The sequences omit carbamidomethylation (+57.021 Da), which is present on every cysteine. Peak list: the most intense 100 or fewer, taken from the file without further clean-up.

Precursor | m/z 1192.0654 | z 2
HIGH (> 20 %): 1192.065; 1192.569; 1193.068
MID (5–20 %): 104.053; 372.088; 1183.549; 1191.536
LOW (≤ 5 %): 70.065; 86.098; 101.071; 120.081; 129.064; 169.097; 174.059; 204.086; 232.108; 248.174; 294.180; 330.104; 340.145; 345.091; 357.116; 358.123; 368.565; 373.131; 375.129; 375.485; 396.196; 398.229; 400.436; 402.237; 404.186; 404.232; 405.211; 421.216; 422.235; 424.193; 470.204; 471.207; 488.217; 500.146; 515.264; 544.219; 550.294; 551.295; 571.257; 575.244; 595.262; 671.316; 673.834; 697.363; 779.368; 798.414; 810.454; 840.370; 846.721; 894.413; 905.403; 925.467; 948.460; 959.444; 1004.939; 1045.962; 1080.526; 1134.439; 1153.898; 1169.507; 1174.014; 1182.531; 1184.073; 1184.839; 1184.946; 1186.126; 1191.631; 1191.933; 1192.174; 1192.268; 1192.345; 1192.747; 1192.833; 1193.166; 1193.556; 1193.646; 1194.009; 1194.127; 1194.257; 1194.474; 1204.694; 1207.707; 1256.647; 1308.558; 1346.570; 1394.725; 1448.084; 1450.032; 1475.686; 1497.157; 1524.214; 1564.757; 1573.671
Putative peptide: [Acetyl]-MNSLSEANTHFALDLFQQFK
Est. probability: 99%
Close rivals: none
Modifications: acetylation on the N-terminus
Calculated monoisotopic mass: 2382.1314 Da
Explained intensity: 36%
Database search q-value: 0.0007
Observed mass: 2382.116 Da
Annotated peaks:
  86.098 immonium L/I
  101.071 immonium Q
  104.053 immonium M
  120.081 immonium F
  174.059 b1
  294.180 y2
  357.116 b3-H2O
  358.123 b3-H2O M+1
  375.129 b3
  405.211 y3-NH3
  422.235 y3
  424.193 ANTH internal
  470.204 b4-H2O
  471.207 b4-H2O M+1
  488.217 b4
  550.294 y4
  551.295 y4 M+1
  575.244 b5
  697.363 y5
  810.454 y6
  925.467 y7
  948.460 y16^2
  1183.549 parent-NH3^2
  1192.065 parent^2
  1256.647 y10
  1573.671 b14

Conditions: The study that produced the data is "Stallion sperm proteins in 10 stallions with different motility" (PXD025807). Sample from Equus caballus. Recorded for this sample: material: spermatozoa; method: reversed-phase UHPLC, positive ESI, Q-TOF, auto MS/MS, label-free. Digest: trypsin. Fragmentation was done with CID.